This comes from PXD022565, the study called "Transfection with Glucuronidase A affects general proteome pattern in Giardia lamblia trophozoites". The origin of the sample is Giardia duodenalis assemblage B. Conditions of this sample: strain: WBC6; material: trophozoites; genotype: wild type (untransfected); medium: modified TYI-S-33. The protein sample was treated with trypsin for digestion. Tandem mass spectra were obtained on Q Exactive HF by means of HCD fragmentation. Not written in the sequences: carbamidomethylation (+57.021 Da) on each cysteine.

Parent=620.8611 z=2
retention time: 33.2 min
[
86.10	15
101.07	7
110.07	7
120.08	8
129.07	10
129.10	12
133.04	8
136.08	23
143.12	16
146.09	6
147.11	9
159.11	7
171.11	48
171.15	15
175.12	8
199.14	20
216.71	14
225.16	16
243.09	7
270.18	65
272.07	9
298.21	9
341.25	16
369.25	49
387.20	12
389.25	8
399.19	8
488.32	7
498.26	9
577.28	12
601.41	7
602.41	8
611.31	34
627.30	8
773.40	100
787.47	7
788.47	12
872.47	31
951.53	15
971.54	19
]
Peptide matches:
- VAVVVPVSDVEK (confidence 99%)
Mods: none | Monoisotopic mass: 1239.7075 Da | Mass error: +0.2 ppm | Backbone bonds with an ion: 6 of 11 | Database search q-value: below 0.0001 | Measured neutral mass: 1239.708 Da | Order not fixed by the main ion series: V1-A2, P6-V7, S8-E11
Ion assignments:
- 147.11: y1
- 577.28: y5
- 773.40: y7
- 387.20: y7^2
- 872.47: y8
- 971.54: y9
- 171.11: b2
- 270.18: b3
- 369.25: b4
- 129.10: y1-H2O
- 143.12: a2
- 341.25: a4
- 171.15: internal-VV-CO
- 199.14: internal-VV
- 298.21: internal-VVV
- 399.19: internal-PVSD
- 498.26: internal-PVSDV
- 627.30: internal-PVSDVE
Probable second peptide in the scan: QCYGEIVTLR (2+), giving y1 175.12, y3 389.25, y4 488.32, y5 601.41, y7 787.47